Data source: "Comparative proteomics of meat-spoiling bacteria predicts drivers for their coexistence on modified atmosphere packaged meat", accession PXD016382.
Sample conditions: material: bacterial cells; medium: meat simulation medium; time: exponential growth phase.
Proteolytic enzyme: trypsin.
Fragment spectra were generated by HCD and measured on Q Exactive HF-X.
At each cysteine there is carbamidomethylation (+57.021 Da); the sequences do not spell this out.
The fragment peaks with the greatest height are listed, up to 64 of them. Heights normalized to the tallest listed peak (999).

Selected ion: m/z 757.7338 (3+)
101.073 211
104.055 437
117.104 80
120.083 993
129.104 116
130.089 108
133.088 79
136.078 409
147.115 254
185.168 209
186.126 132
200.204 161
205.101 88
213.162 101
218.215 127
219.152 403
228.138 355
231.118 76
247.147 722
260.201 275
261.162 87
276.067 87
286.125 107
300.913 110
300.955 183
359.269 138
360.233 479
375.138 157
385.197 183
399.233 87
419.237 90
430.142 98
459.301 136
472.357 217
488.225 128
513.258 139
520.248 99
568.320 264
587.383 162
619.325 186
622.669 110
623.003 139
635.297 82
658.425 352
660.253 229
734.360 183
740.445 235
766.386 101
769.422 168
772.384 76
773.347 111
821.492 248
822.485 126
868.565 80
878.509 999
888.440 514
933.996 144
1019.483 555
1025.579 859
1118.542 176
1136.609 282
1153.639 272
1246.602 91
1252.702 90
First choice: VFLVCDPGMVQFGYADLVIK (0.99)
Theoretical neutral mass: 2270.1479 Da | Observed mass: 2270.180 Da | Order not shown by the fragments: V1-F2, P7-G8
Fragment ions:
147.115	y1
260.201	y2
359.269	y3
472.357	y4
587.383	y5
658.425	y6
821.492	y7
878.509	y8
1025.579	y9
1153.639	y10
1252.702	y11
769.422	y14++
247.147	b2
360.233	b3
459.301	b4
619.325	b5
734.360	b6
888.440	b8
1019.483	b9
1118.542	b10
1246.602	b11
129.104	y1-H2O
130.089	y1-NH3
1136.609	y10-NH3
568.320	y10-H2O++
219.152	a2
185.168	int(LV-CO)
205.101	int(FG)
213.162	int(LV)
228.138	int(VQ)
231.118	int(MV)
261.162	int(FL)
276.067	int(CD)
286.125	int(PGM)
375.138	int(VCD)
385.197	int(PGMV)
430.142	int(CDPG)
488.225	int(LVCD)
513.258	int(PGMVQ)
101.073	immonium Q
104.055	immonium M
120.083	immonium F
136.078	immonium Y